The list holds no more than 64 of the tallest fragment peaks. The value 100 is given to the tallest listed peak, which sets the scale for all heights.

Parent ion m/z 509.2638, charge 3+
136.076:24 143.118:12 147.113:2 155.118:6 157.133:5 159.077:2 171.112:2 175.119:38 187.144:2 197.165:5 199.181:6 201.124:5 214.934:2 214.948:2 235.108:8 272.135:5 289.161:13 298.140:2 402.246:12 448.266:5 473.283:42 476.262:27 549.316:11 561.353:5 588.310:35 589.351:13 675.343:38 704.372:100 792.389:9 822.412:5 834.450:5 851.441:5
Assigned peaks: y1 = 175.119, y2 = 289.161, y3 = 402.246, y4 = 473.283, y5 = 588.310, y6 = 675.343, y7 = 822.412, b4 = 476.262, b5 = 589.351, b6 = 704.372, b7 = 851.441, y2-NH3 = 272.135, a4 = 448.266, a5 = 561.353, internal FS = 235.108, Imm-Y = 136.076
Assignment: RGVYLDFSDAINR
P(correct): 99%
Mods: none; Calculated mass: 1524.7685 Da; Precursor mass error: +0.7 ppm; Matched intensity: 83%; Cleavages seen: 9 of 12; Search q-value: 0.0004; Observed mass: 1524.770 Da

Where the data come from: Ancient dental calculus from individuals at archaeological sites in the Eastern Eurasian steppe was analysed by shotgun proteomics to detect dietary milk proteins. The aim was to date the onset of ruminant and horse dairying across about 5000 years. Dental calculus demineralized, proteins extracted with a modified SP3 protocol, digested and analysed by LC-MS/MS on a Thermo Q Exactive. The proteins underwent trypsin digestion. Measurements were performed with Q Exactive as the instrument.